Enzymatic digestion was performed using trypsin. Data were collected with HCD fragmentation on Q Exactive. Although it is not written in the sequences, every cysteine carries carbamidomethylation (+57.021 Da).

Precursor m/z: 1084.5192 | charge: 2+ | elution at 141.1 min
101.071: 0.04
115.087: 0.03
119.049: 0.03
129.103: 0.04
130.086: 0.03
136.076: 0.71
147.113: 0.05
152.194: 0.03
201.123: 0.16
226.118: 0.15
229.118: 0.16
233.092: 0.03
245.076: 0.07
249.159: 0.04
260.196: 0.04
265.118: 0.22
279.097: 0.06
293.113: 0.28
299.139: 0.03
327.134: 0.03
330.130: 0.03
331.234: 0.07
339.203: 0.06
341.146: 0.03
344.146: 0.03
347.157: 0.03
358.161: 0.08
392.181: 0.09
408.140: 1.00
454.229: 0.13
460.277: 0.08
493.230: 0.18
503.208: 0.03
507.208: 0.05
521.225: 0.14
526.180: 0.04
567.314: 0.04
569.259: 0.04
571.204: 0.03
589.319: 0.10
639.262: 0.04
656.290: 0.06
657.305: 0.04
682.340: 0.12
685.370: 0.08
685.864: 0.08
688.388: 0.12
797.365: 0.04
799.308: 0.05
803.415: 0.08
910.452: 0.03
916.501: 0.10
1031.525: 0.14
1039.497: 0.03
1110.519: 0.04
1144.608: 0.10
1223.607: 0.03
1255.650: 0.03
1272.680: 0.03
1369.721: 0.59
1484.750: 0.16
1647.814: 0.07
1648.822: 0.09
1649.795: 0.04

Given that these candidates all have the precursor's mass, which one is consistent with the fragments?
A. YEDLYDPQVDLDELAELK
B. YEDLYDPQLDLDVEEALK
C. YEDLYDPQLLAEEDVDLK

Which one? B, YEDLYDPQLDLDVEEALK.

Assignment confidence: 0.99
Explained peaks: 408.14 -> b3, 136.08 -> imm. Y, 1369.72 -> y12, 293.11 -> b2, 265.12 -> a2, 493.23 -> a4, 1484.75 -> y13, 201.12 -> int. DL-28, 229.12 -> int. DL, 226.12 -> int. PQ, 1031.53 -> y9, 521.23 -> b4, 454.23 -> int. DPQL, 688.39 -> y6, 682.34 -> int. PQLDLD, 1144.61 -> y10, 916.50 -> y8, 589.32 -> y5, 392.18 -> int. DLY, 1648.82 -> y14 iso1, 358.16 -> int. EDL, 685.37 -> y12^2+, 803.42 -> y7, 460.28 -> y4, 245.08 -> int. ED, 331.23 -> y3, 1647.81 -> y14, 339.20 -> int. PQL, 279.10 -> int. YD, 507.21 -> int. DLYD, 147.11 -> y1, 799.31 -> b6, 129.10 -> y1-18, 101.07 -> imm. Q, 260.20 -> y2, 567.31 -> int. PQLDL, 330.13 -> int. EEA, 341.15 -> int. DPQ, 1255.65 -> y11-17, 130.09 -> y1-17, 344.15 -> int. DLD, 503.21 -> b4-18